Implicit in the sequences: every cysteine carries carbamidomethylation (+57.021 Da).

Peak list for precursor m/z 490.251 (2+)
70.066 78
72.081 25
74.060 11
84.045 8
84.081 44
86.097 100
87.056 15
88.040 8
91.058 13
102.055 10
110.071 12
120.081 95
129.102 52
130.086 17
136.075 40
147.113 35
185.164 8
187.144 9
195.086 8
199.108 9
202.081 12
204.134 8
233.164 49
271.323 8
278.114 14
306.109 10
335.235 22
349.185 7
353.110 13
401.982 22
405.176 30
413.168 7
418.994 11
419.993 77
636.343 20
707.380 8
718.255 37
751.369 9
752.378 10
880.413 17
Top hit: SNAASINFR
Confidence: very likely, 90%
PTMs: none
Elemental formula: C41H66N14O14
Calculated mass: 978.4883 Da
Share of listed intensity explained: 25%
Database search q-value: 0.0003
Protein's organism: Flavobacterium johnsoniae
Order not shown by the fragments: S1-N2, S5-R9
Assigned peaks:
y5 636.343
y6 +A 707.380
b2 +SN 202.081
imm(L/I) 86.097
imm(N) 87.056
imm(F) 120.081

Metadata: The origin of the sample is Flavobacterium johnsoniae. Conditions of this sample: strain: CJ1827 (streptomycin-resistant derivative of ATCC 17061); material: cell lysate; medium: Casitone Yeast Extract (CYE); extract: anti-GFP co-immunoprecipitation after DSSO cross-linking. Digest: trypsin. MS used: Q Exactive Plus. Fragment m/z values are singly charged equivalents where a charge could be assigned, and as recorded otherwise.